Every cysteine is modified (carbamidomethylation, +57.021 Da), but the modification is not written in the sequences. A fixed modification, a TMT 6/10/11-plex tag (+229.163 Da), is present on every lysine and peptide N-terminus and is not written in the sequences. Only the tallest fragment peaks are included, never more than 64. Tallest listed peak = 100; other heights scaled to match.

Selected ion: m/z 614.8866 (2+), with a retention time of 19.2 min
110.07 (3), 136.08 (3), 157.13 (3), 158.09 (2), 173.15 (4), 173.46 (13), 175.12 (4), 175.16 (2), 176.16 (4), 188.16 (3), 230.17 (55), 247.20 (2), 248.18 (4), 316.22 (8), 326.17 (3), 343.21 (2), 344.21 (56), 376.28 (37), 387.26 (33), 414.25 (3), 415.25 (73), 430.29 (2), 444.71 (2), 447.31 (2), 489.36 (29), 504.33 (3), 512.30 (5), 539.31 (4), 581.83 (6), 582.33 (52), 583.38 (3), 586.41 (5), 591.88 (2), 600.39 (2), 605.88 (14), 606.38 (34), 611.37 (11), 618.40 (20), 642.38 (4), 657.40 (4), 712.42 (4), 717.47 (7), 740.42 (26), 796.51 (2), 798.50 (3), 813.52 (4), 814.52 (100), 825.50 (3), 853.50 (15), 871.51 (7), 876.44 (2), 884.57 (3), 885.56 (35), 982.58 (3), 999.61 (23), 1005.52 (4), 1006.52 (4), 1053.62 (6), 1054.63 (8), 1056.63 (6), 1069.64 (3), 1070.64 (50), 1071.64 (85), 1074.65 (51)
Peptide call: NAPVELK (0.99)
Modified residues: only the fixed ones; Theoretical neutral mass: 1227.7593 Da; Precursor error: -0.5 ppm; Matched intensity: 59%; Bond coverage: 6 of 6; Stretches of unproven order: none
Peaks accounted for: 230.17 is whole tag, 316.22 is a1, 326.17 is internal PVE, 344.21 is b1, 376.28 is y1, 387.26 is a2, 415.25 is b2, 489.36 is y2, 512.30 is b3, 583.38 is a4, 600.39 is y3-H2O, 605.88 is prec-H2O++, 606.38 is prec-NH3++, 611.37 is b4, 618.40 is y3, 712.42 is a5, 717.47 is y4, 740.42 is b5, 796.51 is y5-H2O, 814.52 is y5, 825.50 is a6, 853.50 is b6, 885.56 is y6

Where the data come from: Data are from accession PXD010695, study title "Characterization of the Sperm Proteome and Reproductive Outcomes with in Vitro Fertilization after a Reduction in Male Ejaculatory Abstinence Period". Species of origin: Homo sapiens. Conditions of this sample: material: sperm from semen; clinical group: normal. Digestion enzyme: trypsin. Peptides were fragmented with HCD and the spectra were recorded on Orbitrap Fusion.